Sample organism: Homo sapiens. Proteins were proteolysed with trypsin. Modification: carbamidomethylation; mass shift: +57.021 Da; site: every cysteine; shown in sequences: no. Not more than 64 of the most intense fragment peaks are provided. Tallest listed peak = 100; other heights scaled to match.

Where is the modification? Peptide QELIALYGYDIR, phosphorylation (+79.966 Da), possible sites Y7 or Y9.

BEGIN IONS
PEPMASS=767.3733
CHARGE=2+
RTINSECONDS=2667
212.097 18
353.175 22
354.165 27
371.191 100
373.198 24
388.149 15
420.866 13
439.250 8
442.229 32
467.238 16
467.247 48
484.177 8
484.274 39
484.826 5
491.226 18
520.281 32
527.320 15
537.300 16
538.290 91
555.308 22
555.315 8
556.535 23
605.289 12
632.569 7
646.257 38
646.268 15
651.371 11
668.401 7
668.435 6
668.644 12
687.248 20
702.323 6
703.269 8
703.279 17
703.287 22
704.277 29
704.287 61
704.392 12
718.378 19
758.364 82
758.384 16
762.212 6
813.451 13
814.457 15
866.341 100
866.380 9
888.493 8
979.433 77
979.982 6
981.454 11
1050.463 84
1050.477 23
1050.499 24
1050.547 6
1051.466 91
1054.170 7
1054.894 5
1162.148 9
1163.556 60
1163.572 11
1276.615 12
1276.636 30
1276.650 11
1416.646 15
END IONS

Ion evidence (y4+ at 646.257, y5+ at 703.279 and b8+ at 888.493) fits Y9, not Y7. The peptide is QELIALYGY(+79.97)DIR; the site is Y9.

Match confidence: near certain, 99%
Identified fragments: 646.257 -> y4+ | 703.279 -> y5+ | 866.341 -> y6+ | 979.433 -> y7+ | 1050.463 -> y8+ | 1163.556 -> y9+ | 1276.636 -> y10+ | 371.191 -> b3+ | 484.274 -> b4+ | 555.315 -> b5+ | 668.401 -> b6+ | 888.493 -> b8+ | 353.175 -> b3-H2O+ | 354.165 -> b3-NH3+ | 467.247 -> b4-NH3+ | 537.300 -> b5-H2O+ | 538.290 -> b5-NH3+ | 651.371 -> b6-NH3+ | 813.451 -> b7-H2O+ | 527.320 -> a5+ | 718.378 -> precursor-H3PO4++ | 758.364 -> precursor-H2O++